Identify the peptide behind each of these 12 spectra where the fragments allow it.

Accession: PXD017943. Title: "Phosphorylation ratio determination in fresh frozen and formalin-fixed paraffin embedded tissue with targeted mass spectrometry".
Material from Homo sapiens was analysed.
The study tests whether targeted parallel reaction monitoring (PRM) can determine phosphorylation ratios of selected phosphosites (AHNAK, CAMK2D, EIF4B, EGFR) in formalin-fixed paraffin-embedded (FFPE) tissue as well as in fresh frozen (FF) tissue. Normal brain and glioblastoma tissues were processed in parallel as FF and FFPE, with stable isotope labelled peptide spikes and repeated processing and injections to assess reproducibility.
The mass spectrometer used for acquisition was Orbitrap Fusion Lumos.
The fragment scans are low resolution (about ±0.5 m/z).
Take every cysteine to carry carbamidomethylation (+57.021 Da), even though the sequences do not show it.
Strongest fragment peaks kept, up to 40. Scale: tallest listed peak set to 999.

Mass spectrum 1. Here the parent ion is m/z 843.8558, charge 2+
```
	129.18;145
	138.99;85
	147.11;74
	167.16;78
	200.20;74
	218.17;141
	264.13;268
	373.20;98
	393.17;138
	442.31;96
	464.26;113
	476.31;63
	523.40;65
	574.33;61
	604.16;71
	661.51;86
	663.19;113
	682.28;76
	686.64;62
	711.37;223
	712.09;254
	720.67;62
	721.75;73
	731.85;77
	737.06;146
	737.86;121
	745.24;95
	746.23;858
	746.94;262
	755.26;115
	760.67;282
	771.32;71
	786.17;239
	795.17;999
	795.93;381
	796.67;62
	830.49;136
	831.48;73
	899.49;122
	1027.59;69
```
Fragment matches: 147.11 = y1 | 218.17 = y2 | 476.31 = y4 | 604.16 = y5 | 830.49 = y7 | 712.09 = y12^2+ | 760.67 = y13^2+ | 129.18 = y1-H2O | 200.20 = y2-H2O | 899.49 = y8-H3PO4 | 1027.59 = y9-H3PO4 | 711.37 = y13-H3PO4^2+ | 167.16 = b2-H3PO4 | 264.13 = b3-H3PO4 | 393.17 = b4-H3PO4 | 464.26 = b5-H3PO4 | 686.64 = b12-H3PO4^2+ | 721.75 = b13-H3PO4^2+ | 663.19 = y11^2+ or y12-H3PO4^2+ | 795.17 = precursor-H3PO4^2+ | 831.48 = y7 isotope
Best hit: S(ph)PPEAKS(ph)PEKEEAK
Probability: 0.99
Alternatives: none in contention
Explained intensity: 54%
Residues the ladder does not order: P3-S7, P8-E9

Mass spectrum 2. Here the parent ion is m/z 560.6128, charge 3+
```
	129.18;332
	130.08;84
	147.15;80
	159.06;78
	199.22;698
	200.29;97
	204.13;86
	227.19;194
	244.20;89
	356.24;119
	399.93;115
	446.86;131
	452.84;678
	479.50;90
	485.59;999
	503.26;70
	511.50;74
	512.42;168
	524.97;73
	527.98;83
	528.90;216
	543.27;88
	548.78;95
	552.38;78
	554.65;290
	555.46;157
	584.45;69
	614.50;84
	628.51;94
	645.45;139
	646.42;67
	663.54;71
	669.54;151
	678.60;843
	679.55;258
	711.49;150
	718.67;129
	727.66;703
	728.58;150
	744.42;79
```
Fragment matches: -
Best hit: unassigned

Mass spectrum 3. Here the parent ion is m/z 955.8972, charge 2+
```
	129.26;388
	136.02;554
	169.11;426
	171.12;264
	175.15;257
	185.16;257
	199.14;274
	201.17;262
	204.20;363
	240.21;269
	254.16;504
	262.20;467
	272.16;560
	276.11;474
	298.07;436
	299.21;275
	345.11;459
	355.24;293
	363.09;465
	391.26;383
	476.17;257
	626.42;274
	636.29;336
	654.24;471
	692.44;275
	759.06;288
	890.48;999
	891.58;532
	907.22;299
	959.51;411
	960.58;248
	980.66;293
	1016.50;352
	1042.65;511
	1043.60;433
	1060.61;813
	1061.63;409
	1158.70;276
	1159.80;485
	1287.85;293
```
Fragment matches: 175.15 = y1 | 262.20 = y2 | 391.26 = y3 | 692.44 = y6 | 890.48 = y8 | 1158.70 = y10 | 276.11 = b2 | 363.09 = b3 | 654.24 = b6 | 959.51 = y9-H3PO4 | 1060.61 = y10-H3PO4 | 345.11 = b3-H2O | 636.29 = b6-H2O | 907.22 = precursor-H3PO4^2+ | 136.02 = Y immonium | 891.58 = y8 isotope | 960.58 = y9-H3PO4 isotope | 1061.63 = y10-H3PO4 isotope
Best hit: DCSYGAVTS(ph)PTSTLESR
Probability: 0.85
Alternatives: DCSYGAVT(ph)SPTSTLESR, probability 0.10
Same sequence; the site is what is uncertain.
Explained intensity: 51%
Residues the ladder does not order: D1-C2, Y4-A6, T8-S9, P10-T11, S12-L14

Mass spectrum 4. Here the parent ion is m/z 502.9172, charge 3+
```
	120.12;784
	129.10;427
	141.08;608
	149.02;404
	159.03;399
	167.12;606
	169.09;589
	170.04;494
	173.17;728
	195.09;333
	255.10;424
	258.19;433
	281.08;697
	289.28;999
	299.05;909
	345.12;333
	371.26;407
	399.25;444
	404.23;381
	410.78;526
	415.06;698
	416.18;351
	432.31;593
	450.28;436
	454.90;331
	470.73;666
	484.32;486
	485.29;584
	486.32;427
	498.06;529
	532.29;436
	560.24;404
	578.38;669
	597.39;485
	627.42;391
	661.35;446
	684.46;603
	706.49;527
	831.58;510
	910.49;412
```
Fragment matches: 371.26 = y3 | 484.32 = y4 | 597.39 = y5 | 684.46 = y6 | 831.58 = y7 | 578.38 = y10^2+ | 255.10 = b2 | 910.49 = b8 | 129.10 = y1-H2O | 450.28 = b5-H3PO4 | 470.73 = precursor-H3PO4^3+ | 120.12 = F immonium
Best hit: SS(ph)PPVQFSLLHSK
Probability: 0.80
Alternatives: S(ph)SPPVQFSLLHSK, probability 0.20
Same sequence; the site is what is uncertain.

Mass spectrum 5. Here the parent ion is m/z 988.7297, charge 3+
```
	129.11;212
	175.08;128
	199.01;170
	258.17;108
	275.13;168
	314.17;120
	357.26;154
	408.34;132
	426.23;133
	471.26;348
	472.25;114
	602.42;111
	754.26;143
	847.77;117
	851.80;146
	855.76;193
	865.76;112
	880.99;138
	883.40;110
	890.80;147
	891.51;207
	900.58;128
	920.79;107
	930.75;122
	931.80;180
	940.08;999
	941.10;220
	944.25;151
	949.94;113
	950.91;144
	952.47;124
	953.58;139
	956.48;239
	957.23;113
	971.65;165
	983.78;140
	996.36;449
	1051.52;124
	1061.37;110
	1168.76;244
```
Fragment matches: -
Best hit: unassigned

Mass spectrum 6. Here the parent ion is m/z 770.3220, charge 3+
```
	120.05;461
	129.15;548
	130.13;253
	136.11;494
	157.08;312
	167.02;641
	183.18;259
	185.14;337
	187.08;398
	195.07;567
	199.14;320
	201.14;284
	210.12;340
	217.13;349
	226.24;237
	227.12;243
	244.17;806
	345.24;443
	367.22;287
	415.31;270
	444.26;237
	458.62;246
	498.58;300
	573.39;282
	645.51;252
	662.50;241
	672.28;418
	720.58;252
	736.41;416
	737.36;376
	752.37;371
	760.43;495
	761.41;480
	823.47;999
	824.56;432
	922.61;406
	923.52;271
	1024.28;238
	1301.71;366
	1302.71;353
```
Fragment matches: 244.17 = y2 | 345.24 = y3 | 444.26 = y4 | 573.39 = y5 | 736.41 = y6 | 823.47 = y7 | 922.61 = y8 | 185.14 = b2 | 129.15 = y1-H2O | 226.24 = y2-H2O | 227.12 = y2-NH3 | 367.22 = b4-H3PO4 | 645.51 = b12-H3PO4^2+ | 157.08 = a2 | 1024.28 = b9-H2O or b18-H2O^2+ | 136.11 = Y immonium | 824.56 = y7 isotope | 923.52 = y8 isotope
Best hit: SPLS(ph)PDT(ph)PSSEEVSYEVTPK
Probability: 0.55
Alternatives: S(ph)PLSPDT(ph)PSSEEVSYEVTPK, probability 0.15; SPLS(ph)PDTPSS(ph)EEVSYEVTPK, probability 0.05; SPLS(ph)PDTPS(ph)SEEVSYEVTPK, probability 0.05
Same sequence; the site is what is uncertain.

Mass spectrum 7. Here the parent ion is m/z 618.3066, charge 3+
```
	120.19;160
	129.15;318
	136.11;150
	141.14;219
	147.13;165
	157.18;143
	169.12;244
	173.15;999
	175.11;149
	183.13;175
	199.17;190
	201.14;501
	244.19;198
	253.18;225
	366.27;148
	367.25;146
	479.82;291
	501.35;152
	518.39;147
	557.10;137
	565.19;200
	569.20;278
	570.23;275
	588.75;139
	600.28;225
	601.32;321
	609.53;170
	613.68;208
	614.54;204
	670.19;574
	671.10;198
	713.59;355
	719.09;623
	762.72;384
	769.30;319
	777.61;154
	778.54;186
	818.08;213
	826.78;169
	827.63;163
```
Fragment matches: 175.11 = y1 | 601.32 = y5 | 613.68 = y11^2+ | 719.09 = y13^2+ | 479.82 = y13^3+ | 762.72 = y14^2+ | 826.78 = y15^2+ | 201.14 = b2 | 157.18 = y1-H2O | 769.30 = y7-H3PO4 | 713.59 = y14-H3PO4^2+ | 818.08 = y15-H2O^2+ | 183.13 = b2-H2O | 173.15 = a2 | 670.19 = y12^2+ or y13-H3PO4^2+
Best hit: SLESPLSSGKVS(ph)PESIR
Probability: 0.95
Alternatives: none in contention
Explained intensity: 53%
Residues the ladder does not order: S1-L2, P5-L6, S7-S12, P13-I16

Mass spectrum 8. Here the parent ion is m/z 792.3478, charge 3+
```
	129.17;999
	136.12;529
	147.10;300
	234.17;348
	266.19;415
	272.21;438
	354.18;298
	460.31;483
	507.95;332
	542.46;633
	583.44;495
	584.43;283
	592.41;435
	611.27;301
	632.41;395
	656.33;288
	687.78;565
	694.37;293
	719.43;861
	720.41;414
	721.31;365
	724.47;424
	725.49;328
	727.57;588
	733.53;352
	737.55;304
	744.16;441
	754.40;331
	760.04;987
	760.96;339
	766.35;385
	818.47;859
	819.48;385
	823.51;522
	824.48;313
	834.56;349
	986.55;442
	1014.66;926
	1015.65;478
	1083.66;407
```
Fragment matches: -
Best hit: none found

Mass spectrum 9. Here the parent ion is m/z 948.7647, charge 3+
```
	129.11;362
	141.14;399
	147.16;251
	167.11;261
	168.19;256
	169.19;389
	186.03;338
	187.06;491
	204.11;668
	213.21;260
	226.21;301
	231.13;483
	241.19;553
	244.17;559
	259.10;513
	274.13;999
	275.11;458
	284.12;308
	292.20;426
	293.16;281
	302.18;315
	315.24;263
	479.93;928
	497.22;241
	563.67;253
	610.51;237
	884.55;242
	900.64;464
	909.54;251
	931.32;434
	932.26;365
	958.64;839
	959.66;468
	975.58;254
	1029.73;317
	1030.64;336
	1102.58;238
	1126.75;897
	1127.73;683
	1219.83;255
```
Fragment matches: -
Best hit: unidentified

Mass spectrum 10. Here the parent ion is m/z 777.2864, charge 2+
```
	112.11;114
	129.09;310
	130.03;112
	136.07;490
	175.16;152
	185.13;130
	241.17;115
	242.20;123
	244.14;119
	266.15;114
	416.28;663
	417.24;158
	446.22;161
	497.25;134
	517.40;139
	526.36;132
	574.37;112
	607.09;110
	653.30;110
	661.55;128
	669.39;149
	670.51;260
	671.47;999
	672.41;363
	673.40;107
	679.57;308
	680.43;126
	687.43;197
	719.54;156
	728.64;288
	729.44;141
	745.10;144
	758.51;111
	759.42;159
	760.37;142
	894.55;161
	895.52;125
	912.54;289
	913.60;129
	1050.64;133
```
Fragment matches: 175.16 = y1 | 416.28 = y4 | 517.40 = y5 | 574.37 = y6 | 671.47 = y7 | 758.51 = y8 | 912.54 = y10 | 244.14 = y2-H2O | 894.55 = y10-H2O | 728.64 = precursor-H3PO4^2+ | 136.07 = Y immonium | 417.24 = y4 isotope | 672.41 = y7 isotope | 913.60 = y10 isotope
Best hit: SGYS(ph)S(ph)PGSPGTPGSR
Probability: 0.60
Alternatives: S(ph)GYSS(ph)PGSPGTPGSR, probability 0.20; S(ph)GYS(ph)SPGSPGTPGSR, probability 0.05; SGYSS(ph)PGS(ph)PGTPGSR, probability 0.05
Same sequence; the site is what is uncertain.

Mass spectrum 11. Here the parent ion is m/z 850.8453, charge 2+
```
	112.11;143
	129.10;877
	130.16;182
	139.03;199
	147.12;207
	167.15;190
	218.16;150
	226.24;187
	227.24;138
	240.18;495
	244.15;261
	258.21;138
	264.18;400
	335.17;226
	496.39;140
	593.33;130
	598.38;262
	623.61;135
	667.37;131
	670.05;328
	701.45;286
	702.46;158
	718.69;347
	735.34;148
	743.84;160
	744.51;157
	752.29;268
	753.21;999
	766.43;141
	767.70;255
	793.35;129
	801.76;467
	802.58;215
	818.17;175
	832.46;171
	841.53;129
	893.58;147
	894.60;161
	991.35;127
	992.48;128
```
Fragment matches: 147.12 = y1 | 218.16 = y2 | 701.45 = y6 | 129.10 = y1-H2O | 841.53 = y8-H3PO4 | 992.48 = y9-H2O | 167.15 = b2-H3PO4 | 264.18 = b3-H3PO4 | 335.17 = b4-H3PO4 | 593.33 = b6-H3PO4 | 735.34 = b8-H3PO4 | 670.05 = y13-H3PO4^2+ or y12^2+ | 718.69 = y13^2+ or y14-H3PO4^2+ | 801.76 = precursor-H3PO4^2+ | 702.46 = y6 isotope
Best hit: S(ph)PPAEEAAS(ph)PEKEAK
Probability: 0.99
Alternatives: none in contention
Explained intensity: 43%
Residues the ladder does not order: S1-S9, P10-E13

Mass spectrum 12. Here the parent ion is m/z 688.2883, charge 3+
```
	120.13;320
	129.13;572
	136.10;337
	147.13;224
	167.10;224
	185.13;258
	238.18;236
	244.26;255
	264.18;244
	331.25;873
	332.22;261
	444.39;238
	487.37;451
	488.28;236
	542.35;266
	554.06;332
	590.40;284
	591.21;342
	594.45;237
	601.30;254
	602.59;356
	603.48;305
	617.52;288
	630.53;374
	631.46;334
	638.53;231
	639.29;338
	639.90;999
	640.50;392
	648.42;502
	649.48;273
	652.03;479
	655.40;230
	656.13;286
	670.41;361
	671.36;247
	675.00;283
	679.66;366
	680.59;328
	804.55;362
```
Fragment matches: 147.13 = y1 | 331.25 = y3 | 444.39 = y4 | 591.21 = y5 | 648.42 = y6 | 675.00 = b5 | 594.45 = b9^2+ | 652.03 = b10^2+ | 639.90 = b16^3+ | 238.18 = b2-H2O | 129.13 = a1 or y1-H2O | 120.13 = F immonium | 649.48 = y6 isotope
Best hit: RVHS(ph)DS(ph)ETDDIGFIPSK
Probability: 0.75
Alternatives: RVHSDS(ph)ET(ph)DDIGFIPSK, probability 0.10; RVHS(ph)DSET(ph)DDIGFIPSK, probability 0.10
Same sequence; the site is what is uncertain.